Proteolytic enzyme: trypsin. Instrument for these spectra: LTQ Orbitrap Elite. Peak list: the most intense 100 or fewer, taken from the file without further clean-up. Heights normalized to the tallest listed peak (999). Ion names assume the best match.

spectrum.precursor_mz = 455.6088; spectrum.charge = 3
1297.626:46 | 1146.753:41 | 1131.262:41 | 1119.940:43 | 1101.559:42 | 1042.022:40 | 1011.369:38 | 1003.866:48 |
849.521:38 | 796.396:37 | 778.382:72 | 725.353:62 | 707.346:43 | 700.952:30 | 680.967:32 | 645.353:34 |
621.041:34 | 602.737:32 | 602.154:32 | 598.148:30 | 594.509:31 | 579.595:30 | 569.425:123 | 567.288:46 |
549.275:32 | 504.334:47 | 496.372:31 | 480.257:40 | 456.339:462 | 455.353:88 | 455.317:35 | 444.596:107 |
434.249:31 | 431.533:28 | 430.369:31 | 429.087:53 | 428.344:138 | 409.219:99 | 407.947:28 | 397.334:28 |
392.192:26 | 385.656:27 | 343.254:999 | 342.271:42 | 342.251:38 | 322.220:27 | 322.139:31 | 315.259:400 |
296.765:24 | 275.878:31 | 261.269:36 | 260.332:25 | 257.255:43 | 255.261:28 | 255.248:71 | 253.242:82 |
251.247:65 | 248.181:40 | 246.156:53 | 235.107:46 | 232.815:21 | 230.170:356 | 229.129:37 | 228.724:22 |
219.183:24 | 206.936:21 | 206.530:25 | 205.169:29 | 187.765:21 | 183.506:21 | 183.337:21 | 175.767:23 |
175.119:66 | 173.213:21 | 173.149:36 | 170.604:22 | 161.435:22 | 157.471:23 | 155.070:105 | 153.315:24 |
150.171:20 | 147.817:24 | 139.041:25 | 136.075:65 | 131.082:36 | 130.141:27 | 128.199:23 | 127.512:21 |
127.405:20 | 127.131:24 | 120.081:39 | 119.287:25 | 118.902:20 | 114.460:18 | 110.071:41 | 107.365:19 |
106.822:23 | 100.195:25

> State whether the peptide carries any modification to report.
Yes - a TMT 6/10/11-plex tag on the N-terminus.

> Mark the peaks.
y1 +R 175.119
y2 +A 246.156
y3 +Y 409.219
y4 +A 480.257
y5 +S 567.288
y7 +GT 725.353
y8 +A 796.396
b1 +[TMT6plex]-L 343.254
b3 +II 569.425
y2-NH3 229.129
y3-NH3 392.192
y5-H2O 549.275
y7-H2O 707.346
y8-H2O 778.382
a1 315.259
a2 428.344
int. AY 235.107
int. SAY 322.139
immonium Y 136.075
cleaved tag 230.170
reporter ion 127.131
reporter ion 130.141

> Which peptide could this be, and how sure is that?
[TMT6plex]-LIIAGTSAYAR
Conf.: high

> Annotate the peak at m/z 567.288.
It is y5 at m/z 567.288: the last 5 residues (SAYAR), charge 1+.

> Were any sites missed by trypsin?
No site was missed.

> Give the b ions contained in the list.
b1 and b3.

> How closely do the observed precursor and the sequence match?
The theoretical m/z is 455.6082, which gives an error of +1.4 ppm.